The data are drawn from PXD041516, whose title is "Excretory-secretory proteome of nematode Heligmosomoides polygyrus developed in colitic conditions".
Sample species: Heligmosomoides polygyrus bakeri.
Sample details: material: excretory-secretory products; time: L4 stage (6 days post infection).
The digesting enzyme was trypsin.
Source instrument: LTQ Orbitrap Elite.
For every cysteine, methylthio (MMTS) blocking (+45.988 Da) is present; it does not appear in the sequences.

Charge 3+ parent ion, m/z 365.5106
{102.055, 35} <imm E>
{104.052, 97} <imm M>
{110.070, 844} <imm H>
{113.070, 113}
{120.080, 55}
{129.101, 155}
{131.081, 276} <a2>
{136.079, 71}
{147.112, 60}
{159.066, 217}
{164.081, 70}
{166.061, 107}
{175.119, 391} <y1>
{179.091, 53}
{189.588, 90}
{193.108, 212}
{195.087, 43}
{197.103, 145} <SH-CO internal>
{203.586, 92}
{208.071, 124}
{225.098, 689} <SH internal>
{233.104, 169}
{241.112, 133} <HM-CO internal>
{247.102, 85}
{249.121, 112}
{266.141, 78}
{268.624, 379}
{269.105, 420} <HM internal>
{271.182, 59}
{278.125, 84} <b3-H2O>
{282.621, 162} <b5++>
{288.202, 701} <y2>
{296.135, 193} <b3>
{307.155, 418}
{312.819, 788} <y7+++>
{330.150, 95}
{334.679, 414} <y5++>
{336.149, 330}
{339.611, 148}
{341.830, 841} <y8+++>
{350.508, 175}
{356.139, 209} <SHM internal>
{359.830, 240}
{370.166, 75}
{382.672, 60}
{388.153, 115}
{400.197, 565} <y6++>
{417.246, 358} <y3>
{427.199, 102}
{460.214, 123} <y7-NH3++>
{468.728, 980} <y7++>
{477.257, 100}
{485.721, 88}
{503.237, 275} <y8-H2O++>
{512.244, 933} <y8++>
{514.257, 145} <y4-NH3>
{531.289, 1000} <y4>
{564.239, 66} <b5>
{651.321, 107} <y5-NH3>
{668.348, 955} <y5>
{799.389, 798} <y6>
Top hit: ASHMHNELR
Match confidence: almost certain, 99%
Molecular formula: C44H71N17O14S
Calculated mass: 1093.5087 Da
Precursor error: +1.1 ppm
Matched intensity: 75%
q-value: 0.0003
Source protein: Venom allergen/ancylostoma secreted protein-like 6 (G4XWX3)
Observed mass: 1093.510 Da